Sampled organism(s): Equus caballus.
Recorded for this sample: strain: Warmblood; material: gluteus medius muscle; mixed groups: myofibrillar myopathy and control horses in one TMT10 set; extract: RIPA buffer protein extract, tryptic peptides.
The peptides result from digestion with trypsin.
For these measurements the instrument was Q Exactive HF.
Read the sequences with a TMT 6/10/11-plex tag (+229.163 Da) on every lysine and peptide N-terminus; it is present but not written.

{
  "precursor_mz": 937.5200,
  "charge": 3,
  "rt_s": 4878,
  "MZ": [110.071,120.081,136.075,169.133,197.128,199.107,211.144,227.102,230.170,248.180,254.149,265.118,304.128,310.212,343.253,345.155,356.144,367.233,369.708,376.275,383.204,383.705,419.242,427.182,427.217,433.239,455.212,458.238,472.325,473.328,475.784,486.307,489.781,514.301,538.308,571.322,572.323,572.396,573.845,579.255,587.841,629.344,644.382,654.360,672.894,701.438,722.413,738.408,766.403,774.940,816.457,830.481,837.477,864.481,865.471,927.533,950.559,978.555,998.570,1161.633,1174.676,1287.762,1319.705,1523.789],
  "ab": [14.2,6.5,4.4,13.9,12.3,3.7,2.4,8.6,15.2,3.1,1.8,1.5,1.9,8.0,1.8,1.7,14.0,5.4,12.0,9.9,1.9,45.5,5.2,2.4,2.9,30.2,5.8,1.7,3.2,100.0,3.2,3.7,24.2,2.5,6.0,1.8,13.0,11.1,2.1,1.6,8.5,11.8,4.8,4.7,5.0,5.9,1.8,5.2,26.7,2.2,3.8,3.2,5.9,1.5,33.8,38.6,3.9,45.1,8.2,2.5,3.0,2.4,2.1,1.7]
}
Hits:
  LNDGHVIPVLGFGTYAPEEVPK - very strong
Calculated monoisotopic mass: 2809.5420 Da; Mass error: -1.4 ppm; Intensity explained: 92%; Cleavages seen: 20 of 21
Assigned peaks: 473.33 y(2) | 383.71 b(5)^2 | 978.56 b(7) | 927.53 y(6) | 865.47 b(6) | 433.24 b(6)^2 | 766.40 b(5) | 489.78 b(7)^2 | 230.17 whole tag | 110.07 immonium H | 356.14 int(PEE) | 169.13 int(PV-28) | 572.32 b(3) | 197.13 int(PV) | 629.34 b(4) | 572.40 y(3) | 376.28 y(1) | 227.10 int(PE) | 587.84 b(9)^2 | 998.57 y(7) | 310.21 int(VIP) | 120.08 immonium F | 538.31 b(8)^2 | 837.48 a(6) | 701.44 y(4) | 455.21 int(PEEV) | 367.23 int(PVLG) | 738.41 a(5) | 672.89 b(11)^2 | 644.38 b(10)^2 | 136.08 immonium Y | 950.56 a(7) | 816.46 b(14)-18^2 | 199.11 int(PE-28) | 830.48 y(5) | 1174.68 b(9) | 514.30 int(PVLGF) | 1161.63 y(8) | 211.14 int(IP) | 1287.76 b(10) | 427.18 int(APEE) | 774.94 b(13)^2 | 1319.71 y(10) | 343.25 b(1) | 571.32 int(PVLGFG) | 1523.79 y(12) | 265.12 int(TY)